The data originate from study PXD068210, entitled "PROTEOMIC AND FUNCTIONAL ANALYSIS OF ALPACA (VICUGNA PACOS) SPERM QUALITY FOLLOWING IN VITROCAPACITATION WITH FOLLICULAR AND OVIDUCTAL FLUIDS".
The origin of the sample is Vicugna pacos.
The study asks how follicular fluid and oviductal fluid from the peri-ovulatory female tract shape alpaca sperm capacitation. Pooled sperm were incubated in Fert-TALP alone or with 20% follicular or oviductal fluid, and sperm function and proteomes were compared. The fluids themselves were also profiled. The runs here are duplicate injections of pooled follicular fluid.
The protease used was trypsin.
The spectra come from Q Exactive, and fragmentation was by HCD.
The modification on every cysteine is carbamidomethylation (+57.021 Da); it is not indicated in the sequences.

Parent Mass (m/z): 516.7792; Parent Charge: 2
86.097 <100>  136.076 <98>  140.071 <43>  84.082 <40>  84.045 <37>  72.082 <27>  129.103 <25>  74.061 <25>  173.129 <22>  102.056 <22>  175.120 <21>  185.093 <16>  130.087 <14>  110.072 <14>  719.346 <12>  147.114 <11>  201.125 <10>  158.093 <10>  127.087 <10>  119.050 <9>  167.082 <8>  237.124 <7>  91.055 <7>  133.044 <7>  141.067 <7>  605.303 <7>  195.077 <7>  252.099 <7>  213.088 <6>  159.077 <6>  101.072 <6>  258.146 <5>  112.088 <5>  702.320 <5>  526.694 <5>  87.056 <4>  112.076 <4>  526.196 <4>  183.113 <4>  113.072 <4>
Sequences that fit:
1. LSINTQNSR (prob. 0.90)
Modified residues: none
Elemental formula: C41H73N15O16
Monoisotopic mass: 1031.5360 Da
Intensity explained: 40%
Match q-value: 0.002
Organism: Vicugna pacos
Precursor neutral mass: 1031.544 Da
Stretches of unproven order: L1-S2, T5-S8
Annotation:
175.120  y1
605.303  y5
719.346  y6
201.125  b2
158.093  y1-NH3
702.320  y6-NH3
183.113  b2-H2O
173.129  a2
74.061  Imm-T
84.045  Imm-Q-NH3
86.097  Imm-L/I
87.056  Imm-N
101.072  Imm-Q
112.088  Imm-R-NH3